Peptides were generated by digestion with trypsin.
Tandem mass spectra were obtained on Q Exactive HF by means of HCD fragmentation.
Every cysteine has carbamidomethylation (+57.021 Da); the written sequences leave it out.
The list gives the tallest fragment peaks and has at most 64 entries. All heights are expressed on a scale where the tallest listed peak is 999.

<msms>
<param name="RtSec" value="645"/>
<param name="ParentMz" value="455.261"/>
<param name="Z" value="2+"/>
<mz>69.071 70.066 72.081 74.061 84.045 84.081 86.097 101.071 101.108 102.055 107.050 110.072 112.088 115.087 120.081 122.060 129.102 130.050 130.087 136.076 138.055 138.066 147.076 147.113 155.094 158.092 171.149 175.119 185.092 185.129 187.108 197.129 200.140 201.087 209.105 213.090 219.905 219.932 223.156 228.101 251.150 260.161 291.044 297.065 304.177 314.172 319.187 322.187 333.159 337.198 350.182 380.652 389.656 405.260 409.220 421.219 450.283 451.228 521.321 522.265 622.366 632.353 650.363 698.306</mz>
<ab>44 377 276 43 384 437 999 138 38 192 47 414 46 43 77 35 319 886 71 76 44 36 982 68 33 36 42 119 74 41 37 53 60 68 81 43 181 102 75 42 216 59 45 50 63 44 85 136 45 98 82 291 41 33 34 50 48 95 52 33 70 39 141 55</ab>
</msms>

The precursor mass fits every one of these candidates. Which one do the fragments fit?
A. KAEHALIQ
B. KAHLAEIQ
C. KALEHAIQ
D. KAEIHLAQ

B fits best.

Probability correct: 0.98
Ion assignments: 86.097 (L/I immonium), 147.076 (y(1)), 130.050 (y(1)-NH3), 84.081 (K-NH3 immonium), 110.072 (H immonium), 84.045 (E-H2O immonium), 251.150 (internal HL), 102.055 (E immonium), 650.363 (b(6)), 101.071 (Q immonium), 322.187 (internal AHL), 337.198 (b(3)), 451.228 (internal HLAE), 319.187 (b(3)-H2O), 209.105 (internal AH), 223.156 (internal HL-CO), 622.366 (a(6)), 201.087 (internal AE), 200.140 (b(2)), 260.161 (y(2)), 521.321 (b(5)), 450.283 (b(4)), 314.172 (internal LAE), 185.129 (internal LA), 632.353 (b(6)-H2O), 101.108 (a(1))